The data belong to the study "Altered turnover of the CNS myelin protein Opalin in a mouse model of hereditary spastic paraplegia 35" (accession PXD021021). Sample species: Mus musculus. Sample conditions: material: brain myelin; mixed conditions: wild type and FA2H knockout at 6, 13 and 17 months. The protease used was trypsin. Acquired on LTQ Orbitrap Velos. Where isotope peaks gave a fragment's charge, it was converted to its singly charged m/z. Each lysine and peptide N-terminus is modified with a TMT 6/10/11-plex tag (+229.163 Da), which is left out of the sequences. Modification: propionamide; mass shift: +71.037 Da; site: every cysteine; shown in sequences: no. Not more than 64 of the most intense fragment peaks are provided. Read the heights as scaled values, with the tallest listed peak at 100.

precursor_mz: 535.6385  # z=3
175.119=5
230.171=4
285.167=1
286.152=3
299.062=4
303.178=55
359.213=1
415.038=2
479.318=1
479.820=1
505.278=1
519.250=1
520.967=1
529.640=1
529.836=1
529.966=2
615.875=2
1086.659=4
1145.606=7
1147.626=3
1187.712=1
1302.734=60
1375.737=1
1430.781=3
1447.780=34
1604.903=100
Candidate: EIQKETDQR (0.99)
Modifications: only the fixed ones
Intensity explained: 81%
Bond coverage: 6 of 8
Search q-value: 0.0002
Species: Mus musculus
Neutral mass: 1603.894 Da
Marked peaks:
175.119 → y1
230.171 → tag ion
285.167 → y2-H2O
286.152 → y2-NH3
303.178 → y2
359.213 → b1
479.318 → b4^2+
479.820 → b4^2+ isotope
519.250 → y4
529.640 → parent-H2O^3+
529.966 → parent-NH3^3+
1086.659 → b5
1187.712 → b6
1302.734 → b7
1430.781 → b8
1604.903 → parent